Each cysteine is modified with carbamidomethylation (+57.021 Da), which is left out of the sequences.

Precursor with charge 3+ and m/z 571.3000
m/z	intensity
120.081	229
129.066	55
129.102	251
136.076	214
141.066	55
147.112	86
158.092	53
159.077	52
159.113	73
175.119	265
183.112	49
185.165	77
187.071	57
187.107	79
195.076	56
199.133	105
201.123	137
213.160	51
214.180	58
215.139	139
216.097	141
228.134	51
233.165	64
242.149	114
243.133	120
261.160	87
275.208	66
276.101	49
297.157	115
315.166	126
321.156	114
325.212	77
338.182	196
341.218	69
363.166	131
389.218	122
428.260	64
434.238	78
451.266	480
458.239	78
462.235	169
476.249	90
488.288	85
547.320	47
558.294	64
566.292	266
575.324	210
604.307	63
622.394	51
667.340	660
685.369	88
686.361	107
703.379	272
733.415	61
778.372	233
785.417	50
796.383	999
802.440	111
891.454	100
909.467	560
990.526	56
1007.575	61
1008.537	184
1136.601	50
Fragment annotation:
mz,ion
175.119,y1
338.182,y2
451.266,y3
566.292,y4
667.340,y5
796.383,y6
909.467,y7
1008.537,y8
1136.601,y9
187.107,b2
315.166,b3
462.235,b4
575.324,b5
703.379,b6
802.440,b7
158.092,y1-NH3
321.156,y2-NH3
434.238,y3-NH3
778.372,y6-H2O
891.454,y7-H2O
990.526,y8-H2O
297.157,b3-H2O
558.294,b5-NH3
685.369,b6-H2O
785.417,b7-NH3
159.113,a2
547.320,a5
185.165,int. VL-CO
213.160,int. VL
215.139,int. LE-CO
216.097,int. SQ
228.134,int. QV
233.165,int. FL-CO
242.149,int. LQ
243.133,int. LE
261.160,int. FL
341.218,int. LQV
363.166,int. SQF
389.218,int. QFL
476.249,int. SQFL
488.288,int. FLQV
120.081,immonium F
136.076,immonium Y
Candidate sequences:
- VSQFLQVLETDLYR as its M+1 isotope, probability 0.90
Modified residues: none; Explained intensity: 82%; Protein match: Conserved oligomeric Golgi complex subunit 8 (COG8, Q96MW5); Protein's organism: Homo sapiens; Measured neutral mass: 1710.878 Da (M+1 peak); Order taken from the database: V1-S2

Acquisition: The sample was prepared from Homo sapiens. Sample conditions: run type: fraction series; strain: HEK293; material: cells; dose: 250 µg peptide; fraction: 03. Digestion was done with trypsin. Method used for fragmentation: HCD.